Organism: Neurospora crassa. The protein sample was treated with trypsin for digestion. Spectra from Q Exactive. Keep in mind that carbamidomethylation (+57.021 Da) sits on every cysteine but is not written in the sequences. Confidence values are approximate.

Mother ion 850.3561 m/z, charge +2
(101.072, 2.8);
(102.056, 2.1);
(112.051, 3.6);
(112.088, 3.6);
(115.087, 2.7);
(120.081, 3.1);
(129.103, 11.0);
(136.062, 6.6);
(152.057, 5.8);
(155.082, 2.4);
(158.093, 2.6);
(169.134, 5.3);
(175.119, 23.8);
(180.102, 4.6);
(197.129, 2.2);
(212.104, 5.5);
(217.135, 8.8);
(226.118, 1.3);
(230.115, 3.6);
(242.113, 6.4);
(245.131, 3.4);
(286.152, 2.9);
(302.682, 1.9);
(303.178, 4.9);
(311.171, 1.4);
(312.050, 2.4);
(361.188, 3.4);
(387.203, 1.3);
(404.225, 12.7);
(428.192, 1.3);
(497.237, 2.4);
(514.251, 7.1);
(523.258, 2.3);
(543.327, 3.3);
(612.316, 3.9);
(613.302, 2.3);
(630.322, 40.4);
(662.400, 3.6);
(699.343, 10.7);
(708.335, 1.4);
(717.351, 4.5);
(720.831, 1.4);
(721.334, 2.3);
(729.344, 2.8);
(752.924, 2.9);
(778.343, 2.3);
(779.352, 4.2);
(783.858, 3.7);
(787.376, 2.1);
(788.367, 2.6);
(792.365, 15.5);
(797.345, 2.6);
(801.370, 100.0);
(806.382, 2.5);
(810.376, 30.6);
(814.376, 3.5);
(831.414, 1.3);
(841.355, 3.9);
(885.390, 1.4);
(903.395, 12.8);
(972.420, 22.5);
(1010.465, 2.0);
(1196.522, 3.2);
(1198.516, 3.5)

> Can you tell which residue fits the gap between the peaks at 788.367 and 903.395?
Here the gap is 115.028, a match for aspartate (D) with its residue mass of 115.027.

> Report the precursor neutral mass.
1698.698 Da. Working: subtract the proton mass 1.00728 from the m/z, then multiply by 2.

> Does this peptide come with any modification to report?
Yes, the peptide is modified: phosphorylation on S10.

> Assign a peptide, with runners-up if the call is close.
SGPFGEGRDS[+79.9663]PETQR
P(correct): 0.99
Lower-ranked matches: none close

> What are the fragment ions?
- prec-H3PO4 2+, 801.370
- y5, 630.322
- y1, 175.119
- b10-H3PO4, 972.420
- b9, 903.395
- y3, 404.225
- y6-H3PO4, 699.343
- y9-H3PO4 2+, 514.251
- b3, 242.113
- internal-TQ-H2O, 212.104
- y2, 303.178
- prec-H2O 2+, 841.355
- y5-H2O, 612.316
- internal-TQ, 230.115
- imm(R-NH3), 112.088
- y7-H3PO4, 814.376
- b12-H3PO4, 1198.516
- imm(F), 120.081
- y2-NH3, 286.152
- y13-H3PO4 2+, 729.344
- imm(Q), 101.072
- b8, 788.367
- y1-NH3, 158.093
- internal-GP, 155.082
- y5-NH3, 613.302
- imm(E), 102.056
- b9-H2O, 885.390
- b5-H2O, 428.192
- y3-NH3, 387.203

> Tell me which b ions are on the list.
b3, b8 and b9.

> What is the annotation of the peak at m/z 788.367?
Assignment for m/z 788.367: b8, i.e. the first 8 residues (SGPFGEGR), charge 1+.

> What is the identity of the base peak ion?
The peak at m/z 801.370 belongs to prec-H3PO4 2+, i.e. the whole peptide after loss of phosphoric acid.